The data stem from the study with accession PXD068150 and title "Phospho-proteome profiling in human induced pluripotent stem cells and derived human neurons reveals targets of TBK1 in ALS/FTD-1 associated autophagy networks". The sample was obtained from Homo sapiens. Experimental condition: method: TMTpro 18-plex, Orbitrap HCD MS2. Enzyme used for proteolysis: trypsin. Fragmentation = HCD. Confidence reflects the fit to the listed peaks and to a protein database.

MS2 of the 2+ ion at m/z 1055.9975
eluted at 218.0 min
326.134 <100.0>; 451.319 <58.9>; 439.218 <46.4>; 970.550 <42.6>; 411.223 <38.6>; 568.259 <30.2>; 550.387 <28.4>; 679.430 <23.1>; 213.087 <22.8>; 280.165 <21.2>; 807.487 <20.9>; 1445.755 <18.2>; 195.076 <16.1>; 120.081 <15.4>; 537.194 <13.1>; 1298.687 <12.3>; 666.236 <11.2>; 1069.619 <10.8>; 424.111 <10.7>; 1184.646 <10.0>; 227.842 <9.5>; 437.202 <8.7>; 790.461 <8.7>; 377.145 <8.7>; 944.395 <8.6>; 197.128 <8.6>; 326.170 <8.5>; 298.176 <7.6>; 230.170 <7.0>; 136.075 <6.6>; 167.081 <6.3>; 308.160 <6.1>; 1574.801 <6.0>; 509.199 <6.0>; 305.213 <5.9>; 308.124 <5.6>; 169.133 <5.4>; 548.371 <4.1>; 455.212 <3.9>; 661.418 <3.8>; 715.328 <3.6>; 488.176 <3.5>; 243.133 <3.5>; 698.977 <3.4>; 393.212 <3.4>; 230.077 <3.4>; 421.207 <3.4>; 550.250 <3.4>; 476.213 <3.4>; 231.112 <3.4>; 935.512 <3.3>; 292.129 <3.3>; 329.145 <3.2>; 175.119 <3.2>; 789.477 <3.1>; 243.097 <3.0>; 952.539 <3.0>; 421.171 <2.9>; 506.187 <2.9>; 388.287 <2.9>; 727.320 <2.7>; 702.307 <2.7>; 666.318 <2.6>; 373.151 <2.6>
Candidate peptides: {"[Acetyl]-AET[Phospho]LEFNDVYQEVK[TMTpro]": 0.99}
Mods: acetylation on the N-terminus, phosphorylation on T3 and a TMTpro tag on K14
Chemical formula: C85[13C]7H141N18[15N]2O34P
Monoisotopic mass: 2109.9832 Da
Share of listed intensity explained: 71%
Bonds covered: 12 of 13
Order not fixed by the main ion series: A1-E2
Ion assignments: 326.134 is b_3-H3PO4 | 451.319 is y_1 | 439.218 is b_4-H3PO4 | 970.550 is y_5 | 568.259 is b_5-H3PO4 | 550.387 is y_2 | 679.430 is y_3 | 807.487 is y_4 | 1445.755 is y_9 | 120.081 is immonium F | 537.194 is b_4 | 1298.687 is y_8 | 666.236 is b_5 | 1069.619 is y_6 | 424.111 is b_3 | 1184.646 is y_7 | 790.461 is y_4-NH3 | 377.145 is internal-FND | 944.395 is b_8-H3PO4 | 136.075 is immonium Y | 1574.801 is y_10 | 509.199 is a_4 | 305.213 is whole tag | 661.418 is y_3-H2O | 715.328 is b_6-H3PO4 | 243.133 is internal-LE | 230.077 is internal-ND | 476.213 is internal-FNDV | 292.129 is internal-YQ | 329.145 is internal-NDV | 789.477 is y_4-H2O | 243.097 is b_2 | 952.539 is y_5-H2O | 421.171 is internal-YQE | 506.187 is internal-EFND